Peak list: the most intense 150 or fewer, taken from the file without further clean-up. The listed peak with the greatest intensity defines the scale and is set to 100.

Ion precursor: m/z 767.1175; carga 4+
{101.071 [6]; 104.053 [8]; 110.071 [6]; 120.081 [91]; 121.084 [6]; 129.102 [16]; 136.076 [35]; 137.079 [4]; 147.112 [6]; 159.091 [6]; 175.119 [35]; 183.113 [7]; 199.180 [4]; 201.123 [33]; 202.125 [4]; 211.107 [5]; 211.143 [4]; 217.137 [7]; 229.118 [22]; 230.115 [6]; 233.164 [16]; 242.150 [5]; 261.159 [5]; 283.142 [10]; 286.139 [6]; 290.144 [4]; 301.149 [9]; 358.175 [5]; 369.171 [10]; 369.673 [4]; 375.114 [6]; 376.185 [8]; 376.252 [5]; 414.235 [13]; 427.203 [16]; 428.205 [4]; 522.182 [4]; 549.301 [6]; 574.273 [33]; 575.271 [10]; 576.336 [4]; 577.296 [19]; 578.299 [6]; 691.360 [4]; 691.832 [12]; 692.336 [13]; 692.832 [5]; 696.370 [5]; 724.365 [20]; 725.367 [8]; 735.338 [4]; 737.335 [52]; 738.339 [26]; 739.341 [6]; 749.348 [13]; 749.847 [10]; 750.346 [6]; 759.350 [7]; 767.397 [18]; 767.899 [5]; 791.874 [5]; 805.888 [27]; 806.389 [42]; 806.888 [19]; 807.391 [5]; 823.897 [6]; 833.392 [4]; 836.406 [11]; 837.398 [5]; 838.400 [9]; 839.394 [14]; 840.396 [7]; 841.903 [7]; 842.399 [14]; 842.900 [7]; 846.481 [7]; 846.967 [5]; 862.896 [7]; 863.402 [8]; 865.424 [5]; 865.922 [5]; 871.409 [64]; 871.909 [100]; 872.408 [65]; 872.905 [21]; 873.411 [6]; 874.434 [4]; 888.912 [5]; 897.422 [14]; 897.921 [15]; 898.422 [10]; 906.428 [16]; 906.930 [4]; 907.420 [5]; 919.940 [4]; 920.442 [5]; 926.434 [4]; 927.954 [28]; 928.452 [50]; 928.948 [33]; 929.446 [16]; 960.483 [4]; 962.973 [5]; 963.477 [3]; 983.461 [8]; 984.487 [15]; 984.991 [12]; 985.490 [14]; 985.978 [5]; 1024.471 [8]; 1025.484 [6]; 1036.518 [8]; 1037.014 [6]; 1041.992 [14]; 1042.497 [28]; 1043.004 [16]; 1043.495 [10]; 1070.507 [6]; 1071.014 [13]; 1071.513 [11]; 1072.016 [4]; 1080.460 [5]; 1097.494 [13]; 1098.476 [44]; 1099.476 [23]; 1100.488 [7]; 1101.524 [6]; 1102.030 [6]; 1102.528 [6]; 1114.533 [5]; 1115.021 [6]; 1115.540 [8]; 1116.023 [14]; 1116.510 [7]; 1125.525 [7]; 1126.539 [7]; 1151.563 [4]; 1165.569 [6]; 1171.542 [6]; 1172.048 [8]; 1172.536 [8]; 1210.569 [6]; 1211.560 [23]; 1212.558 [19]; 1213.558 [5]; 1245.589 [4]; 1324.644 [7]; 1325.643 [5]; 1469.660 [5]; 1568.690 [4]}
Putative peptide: unassigned

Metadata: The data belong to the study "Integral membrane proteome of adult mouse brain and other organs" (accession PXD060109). The sample material stems from Mus musculus. Experimental condition: genotype: wild type; material: kidney; extract: integral membrane fraction (carbonate-extracted); time: adult. Digestion of the proteins employed trypsin.